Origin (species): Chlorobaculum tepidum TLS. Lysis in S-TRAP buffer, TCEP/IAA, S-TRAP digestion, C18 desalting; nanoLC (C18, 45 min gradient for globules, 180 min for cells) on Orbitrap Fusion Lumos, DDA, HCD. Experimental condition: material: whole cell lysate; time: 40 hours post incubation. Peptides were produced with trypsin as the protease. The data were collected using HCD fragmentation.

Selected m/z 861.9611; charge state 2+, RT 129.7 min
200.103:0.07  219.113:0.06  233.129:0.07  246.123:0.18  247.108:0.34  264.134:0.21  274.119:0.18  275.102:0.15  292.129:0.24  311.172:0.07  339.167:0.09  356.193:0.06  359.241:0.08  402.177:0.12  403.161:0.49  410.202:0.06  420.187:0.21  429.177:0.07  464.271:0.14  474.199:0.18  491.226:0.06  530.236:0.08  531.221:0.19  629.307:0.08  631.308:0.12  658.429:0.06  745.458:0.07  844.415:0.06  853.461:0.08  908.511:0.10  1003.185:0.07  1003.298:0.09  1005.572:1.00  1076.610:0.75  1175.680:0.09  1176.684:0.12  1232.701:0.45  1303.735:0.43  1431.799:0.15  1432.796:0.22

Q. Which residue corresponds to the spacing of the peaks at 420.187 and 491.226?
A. The interval measures 71.039 and matches alanine (A), residue mass 71.037.

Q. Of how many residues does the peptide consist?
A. Residues: 16.

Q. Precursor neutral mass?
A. 1721.908 Da. Working: subtract the proton mass 1.00728 from the m/z, then multiply by 2.

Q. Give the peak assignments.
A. 200.103 is int QA, 264.134 is a2, 274.119 is b2-H2O, 275.102 is b2-NH3, 292.129 is b2, 356.193 is int QAGV, 359.241 is y3, 402.177 is b3-H2O, 403.161 is b3-NH3, 420.187 is b3, 474.199 is b4-NH3, 491.226 is b4, 530.236 is b5-H2O, 531.221 is b5-NH3, 629.307 is b6-H2O, 658.429 is y6, 745.458 is y7, 1005.572 is y9, 1076.610 is y10, 1175.680 is y11, 1176.684 is y11 M+1, 1232.701 is y12, 1303.735 is y13, 1431.799 is y14, 1432.796 is y14 M+1

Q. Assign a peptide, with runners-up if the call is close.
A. QYQAGVAPYSSVLALR - 0.99